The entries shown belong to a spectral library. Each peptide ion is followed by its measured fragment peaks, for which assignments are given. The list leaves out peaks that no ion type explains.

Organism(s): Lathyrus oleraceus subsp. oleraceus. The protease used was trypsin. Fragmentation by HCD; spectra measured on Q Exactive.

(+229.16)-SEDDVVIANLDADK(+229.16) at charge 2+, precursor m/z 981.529
(229.118 2) internal LD; (230.170 94) whole tag; (289.207 6) a1; (299.172 2) internal IAN; (317.202 10) b1; (359.248 2) y1-NH3; (360.103 2) internal EDD; (376.275 54) y1
(418.250 8) a2; (446.245 12) b2; (491.303 7) y2; (543.261 2) b3-H2O; (561.271 30) b3; (562.340 28) y3; (658.289 3) b4-H2O; (676.298 100) b4
(677.366 9) y4; (747.372 7) a5; (757.358 2) b5-H2O; (775.367 40) b5; (790.450 6) y5; (846.439 6) a6; (856.421 2) b6-H2O; (874.436 34) b6
(887.469 2) y6-NH3; (904.488 6) y6; (959.523 2) a7; (975.530 8) y7; (987.522 12) b7; (1058.557 5) b8; (1088.612 6) y8; (1172.598 2) b9
(1187.682 4) y9
Estimated confidence: very high, 99%

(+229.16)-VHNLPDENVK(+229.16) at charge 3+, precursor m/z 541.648
(110.072 20) immonium H; (185.092 8) internal PD-CO; (213.087 18) internal PD; (230.170 100) whole tag; (233.652 30) b2++; (245.077 3) internal DE; (252.109 5) internal HN; (290.674 49) b3++
(301.243 18) a1; (329.238 44) b1; (342.129 9) internal PDE; (359.118 4) internal DEN; (376.275 60) y1; (438.303 9) a2; (466.298 54) b2; (475.344 16) y2
(552.346 8) a3; (580.340 39) b3; (589.387 12) y3; (665.431 8) a4; (693.424 5) b4; (700.417 4) y4-H2O; (718.429 7) y4; (833.456 9) y5
(930.510 7) y6
Estimated confidence: very high, 99%